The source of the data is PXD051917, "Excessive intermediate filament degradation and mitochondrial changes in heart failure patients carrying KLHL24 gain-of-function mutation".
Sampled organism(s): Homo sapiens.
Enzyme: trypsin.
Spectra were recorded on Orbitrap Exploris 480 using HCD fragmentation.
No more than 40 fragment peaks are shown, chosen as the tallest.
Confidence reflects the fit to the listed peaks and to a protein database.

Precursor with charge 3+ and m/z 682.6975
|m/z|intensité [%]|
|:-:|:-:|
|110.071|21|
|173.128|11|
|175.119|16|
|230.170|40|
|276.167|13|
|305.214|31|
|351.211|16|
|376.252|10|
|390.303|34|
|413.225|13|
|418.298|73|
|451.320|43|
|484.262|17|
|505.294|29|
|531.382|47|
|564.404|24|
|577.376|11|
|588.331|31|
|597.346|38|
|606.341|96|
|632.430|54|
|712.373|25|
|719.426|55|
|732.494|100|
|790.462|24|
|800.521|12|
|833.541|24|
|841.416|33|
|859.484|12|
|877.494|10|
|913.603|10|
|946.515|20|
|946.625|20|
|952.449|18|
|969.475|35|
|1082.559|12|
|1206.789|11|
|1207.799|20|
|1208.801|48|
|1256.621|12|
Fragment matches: b3 606.341, b4 719.426, y5 597.346, y8 969.475, y7 841.416, b3-H2O 588.331, cleaved tag 305.214, b2 505.294, y6 712.373, b5 790.462, immonium H 110.071, b7-H2O 946.515, y8-NH3 952.449, y4 484.262, y1 175.119, y2 276.167, y3 413.225, b6-H2O 859.484, y11 1256.621, y9 1082.559, b1 376.252, b6 877.494
Assignment: [TMTpro]-AETLASSLQEDLAHTR
Match confidence: secure, 99%
Competing matches: -
Monoisotopic mass: 2045.0714 Da | Intensity explained: 49% | Cleavages seen: 15 of 15 | Species: Homo sapiens | Precursor neutral mass: 2045.071 Da | Stretches of unproven order: none
Likely also present: [TMTpro]-ILTPALK[TMTpro] (2+), giving y1 451.320, b2 531.382, y2 564.404, b3 632.430, y4 732.494, b5 800.521, y5 833.541, b6 913.603, y6 946.625